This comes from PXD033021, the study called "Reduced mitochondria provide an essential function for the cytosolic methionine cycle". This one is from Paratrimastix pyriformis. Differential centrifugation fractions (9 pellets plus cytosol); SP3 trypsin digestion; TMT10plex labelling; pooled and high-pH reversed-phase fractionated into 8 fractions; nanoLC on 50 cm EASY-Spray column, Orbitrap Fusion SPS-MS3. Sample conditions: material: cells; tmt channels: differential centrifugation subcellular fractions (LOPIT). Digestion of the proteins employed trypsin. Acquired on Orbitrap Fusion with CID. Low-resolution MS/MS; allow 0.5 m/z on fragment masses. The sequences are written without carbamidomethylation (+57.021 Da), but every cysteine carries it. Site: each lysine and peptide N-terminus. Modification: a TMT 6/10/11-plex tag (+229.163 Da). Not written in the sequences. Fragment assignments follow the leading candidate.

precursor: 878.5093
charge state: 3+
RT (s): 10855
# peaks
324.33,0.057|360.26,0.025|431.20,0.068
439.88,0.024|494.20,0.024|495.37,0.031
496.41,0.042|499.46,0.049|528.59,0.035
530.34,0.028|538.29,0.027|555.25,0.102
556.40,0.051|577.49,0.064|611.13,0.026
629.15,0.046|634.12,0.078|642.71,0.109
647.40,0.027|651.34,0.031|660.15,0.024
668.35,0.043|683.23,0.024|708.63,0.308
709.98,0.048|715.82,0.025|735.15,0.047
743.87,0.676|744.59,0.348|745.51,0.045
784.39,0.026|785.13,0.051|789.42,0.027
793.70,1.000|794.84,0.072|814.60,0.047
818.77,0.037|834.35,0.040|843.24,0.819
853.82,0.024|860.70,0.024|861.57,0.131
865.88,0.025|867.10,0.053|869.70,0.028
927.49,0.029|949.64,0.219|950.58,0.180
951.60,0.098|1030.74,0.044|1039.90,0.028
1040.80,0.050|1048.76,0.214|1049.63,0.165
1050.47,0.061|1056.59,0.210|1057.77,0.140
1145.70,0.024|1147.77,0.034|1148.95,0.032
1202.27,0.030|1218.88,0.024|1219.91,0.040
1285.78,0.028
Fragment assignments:
793.70: b13^2
843.24: b14^2
743.87: b12^2
708.63: b11^2
949.64: y9
1048.76: y10
1056.59: b8
1049.63: y10 iso1
1057.77: b8 iso1
861.57: y8-NH3
642.71: b10^2
555.25: y5
556.40: y5 iso1
499.46: b3
814.60: b6
668.35: y6
1147.77: y11
1218.88: y12
Best hit: VAVSEVNQPMMAVVAPILPLLGR
Estimated confidence: 99%
Could also be: none close
Precursor error: +1.9 ppm | Explained intensity: 66% | Bonds covered: 10 of 22 | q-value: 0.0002 | Neutral mass: 2632.506 Da